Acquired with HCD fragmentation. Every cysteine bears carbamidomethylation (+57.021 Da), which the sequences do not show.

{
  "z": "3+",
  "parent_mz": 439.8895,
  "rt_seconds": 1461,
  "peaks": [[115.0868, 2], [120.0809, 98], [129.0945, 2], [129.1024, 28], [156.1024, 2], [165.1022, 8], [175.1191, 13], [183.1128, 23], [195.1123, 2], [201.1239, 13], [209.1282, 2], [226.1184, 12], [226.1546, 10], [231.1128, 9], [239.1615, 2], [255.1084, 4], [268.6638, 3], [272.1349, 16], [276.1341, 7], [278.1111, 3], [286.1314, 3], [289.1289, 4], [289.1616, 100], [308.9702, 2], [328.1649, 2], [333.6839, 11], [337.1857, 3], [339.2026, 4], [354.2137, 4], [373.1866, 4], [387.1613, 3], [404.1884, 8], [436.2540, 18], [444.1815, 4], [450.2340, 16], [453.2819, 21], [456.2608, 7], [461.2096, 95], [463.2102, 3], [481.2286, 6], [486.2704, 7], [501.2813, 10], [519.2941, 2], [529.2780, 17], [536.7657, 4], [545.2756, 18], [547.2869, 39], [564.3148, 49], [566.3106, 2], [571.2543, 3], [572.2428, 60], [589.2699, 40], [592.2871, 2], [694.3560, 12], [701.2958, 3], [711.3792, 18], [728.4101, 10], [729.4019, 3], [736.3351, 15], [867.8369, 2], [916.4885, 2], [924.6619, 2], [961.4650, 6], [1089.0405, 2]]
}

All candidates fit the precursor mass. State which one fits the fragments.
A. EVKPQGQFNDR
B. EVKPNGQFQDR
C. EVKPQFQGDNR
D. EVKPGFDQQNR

C fits best.

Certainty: very strong
Fragment ions: 175.1191 is y1, 289.1616 is y2, 404.1884 is y3, 461.2096 is y4, 589.2699 is y5, 736.3351 is y6, 481.2286 is y8++, 545.2756 is y9++, 729.4019 is b6, 272.1349 is y2-NH3, 387.1613 is y3-NH3, 444.1815 is y4-NH3, 571.2543 is y5-H2O, 572.2428 is y5-NH3, 286.1314 is y5-H2O++, 536.7657 is y9-NH3++, 339.2026 is b3-H2O, 436.2540 is b4-H2O, 564.3148 is b5-H2O, 711.3792 is b6-H2O, 201.1239 is a2, 226.1184 is PQ internal, 226.1546 is KP internal, 276.1341 is QF internal, 354.2137 is KPQ internal, 373.1866 is PQF internal, 453.2819 is VKPQ internal, 501.2813 is KPQF internal, 120.0809 is imm F